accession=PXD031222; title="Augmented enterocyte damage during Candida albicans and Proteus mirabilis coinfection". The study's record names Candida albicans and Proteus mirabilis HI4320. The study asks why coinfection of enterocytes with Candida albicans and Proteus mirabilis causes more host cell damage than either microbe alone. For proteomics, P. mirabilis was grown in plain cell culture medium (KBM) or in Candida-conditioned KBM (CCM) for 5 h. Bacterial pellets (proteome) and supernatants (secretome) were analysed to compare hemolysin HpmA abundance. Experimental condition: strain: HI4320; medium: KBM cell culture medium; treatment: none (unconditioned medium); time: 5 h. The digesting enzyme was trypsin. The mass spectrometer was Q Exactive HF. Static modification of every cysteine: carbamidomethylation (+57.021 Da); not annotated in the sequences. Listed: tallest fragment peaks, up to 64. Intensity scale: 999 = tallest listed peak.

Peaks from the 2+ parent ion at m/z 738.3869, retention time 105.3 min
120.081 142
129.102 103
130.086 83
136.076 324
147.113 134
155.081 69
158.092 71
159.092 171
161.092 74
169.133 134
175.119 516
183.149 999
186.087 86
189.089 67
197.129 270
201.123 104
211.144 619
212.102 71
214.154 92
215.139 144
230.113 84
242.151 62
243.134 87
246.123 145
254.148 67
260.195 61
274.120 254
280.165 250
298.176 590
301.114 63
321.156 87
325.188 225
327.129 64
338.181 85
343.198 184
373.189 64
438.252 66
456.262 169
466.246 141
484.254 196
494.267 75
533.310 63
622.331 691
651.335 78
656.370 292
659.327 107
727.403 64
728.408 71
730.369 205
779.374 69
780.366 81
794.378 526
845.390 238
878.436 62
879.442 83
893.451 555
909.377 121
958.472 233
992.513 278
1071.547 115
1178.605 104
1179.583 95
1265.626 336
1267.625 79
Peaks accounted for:
- 183.149: a2
- 622.331: y5
- 211.144: b2
- 298.176: b3
- 893.451: y8
- 794.378: y7
- 175.119: y1
- 1265.626: y11
- 136.076: Imm-Y
- 992.513: y9
- 274.120: internal SW
- 280.165: b3-H2O
- 484.254: b4
- 159.092: Imm-W
- 456.262: a4
- 246.123: internal SW-CO
- 466.246: b4-H2O
- 201.123: internal LS
- 1178.605: y10
- 321.156: y2-NH3
- 186.087: internal QG
- 338.181: y2
- 494.267: y4
- 158.092: y1-NH3
- 373.189: internal SWV
- 301.114: internal GDQ
Peptide call: PLSWVVGDQGVYR
Chance of being right: 0.99
Other contenders: none
Calculated mass: 1474.7569 Da; Precursor mass error: +1.6 ppm; Share of listed intensity explained: 63%; Bonds covered: 9 of 12; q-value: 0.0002; From protein: NADH-quinone oxidoreductase subunit B (nuoB, B4EZC9); Position in protein: 186-198; Order taken from the database: P1-L2, G7-D8, G10-V11